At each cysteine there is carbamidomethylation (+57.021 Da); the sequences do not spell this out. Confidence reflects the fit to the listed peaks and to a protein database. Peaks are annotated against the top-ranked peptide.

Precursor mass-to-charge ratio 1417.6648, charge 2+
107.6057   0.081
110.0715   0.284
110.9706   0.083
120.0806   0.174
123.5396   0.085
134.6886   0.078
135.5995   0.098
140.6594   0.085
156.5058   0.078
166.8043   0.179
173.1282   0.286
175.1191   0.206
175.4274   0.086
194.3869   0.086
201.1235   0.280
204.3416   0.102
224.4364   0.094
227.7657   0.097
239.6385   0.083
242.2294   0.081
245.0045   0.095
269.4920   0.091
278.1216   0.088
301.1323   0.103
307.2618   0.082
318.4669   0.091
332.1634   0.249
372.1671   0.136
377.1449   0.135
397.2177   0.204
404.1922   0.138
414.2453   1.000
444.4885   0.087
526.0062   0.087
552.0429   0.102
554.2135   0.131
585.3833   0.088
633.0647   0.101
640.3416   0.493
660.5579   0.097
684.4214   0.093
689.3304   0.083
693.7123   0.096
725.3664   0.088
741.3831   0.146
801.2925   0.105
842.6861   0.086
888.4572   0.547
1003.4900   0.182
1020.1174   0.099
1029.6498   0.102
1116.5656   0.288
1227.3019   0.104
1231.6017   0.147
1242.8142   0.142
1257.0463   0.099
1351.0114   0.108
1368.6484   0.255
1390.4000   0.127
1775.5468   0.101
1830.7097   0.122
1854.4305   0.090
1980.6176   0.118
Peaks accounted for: y4 = 414.2453 | y8 = 888.4572 | y6 = 640.3416 | y10 = 1116.5656 | a2 = 173.1282 | Imm-H = 110.0715 | b2 = 201.1235 | y12 = 1368.6484 | b3 = 332.1634 | y1 = 175.1191 | y4-NH3 = 397.2177 | y9 = 1003.4900 | Imm-F = 120.0806 | y11 = 1231.6017 | y7 = 741.3831 | internal QWG = 372.1671 | internal MFM[Oxidation]Q = 554.2135
Peptide: SLMFM[Oxidation]QWGQLLDHDLDFTPEPAAR
Probability: 0.90
Not ruled out: -
PTMs: oxidation on M5 | Chemical formula: C127H188N32O38S2 | Theoretical neutral mass: 2833.3204 Da | Error: -1.9 ppm | Intensity explained: 52% | Cleavages seen: 11 of 23 | Protein: Myeloperoxidase (MPO, P05164) | Protein positions: 249-272 | Precursor neutral mass: 2833.315 Da | Order not shown by the fragments: S1-L2, F4-D12, P19-E20, P21-A23

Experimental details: The sample was taken from Homo sapiens. Conditions of this sample: clinical group: histologically normal; time: adult; material: monocytes; extract: basic reversed-phase peptide fractionation; method: basic reversed-phase fractionation, LTQ Orbitrap Velos; fraction: 02. Proteins were subjected to digestion with trypsin. Spectra were acquired by HCD fragmentation.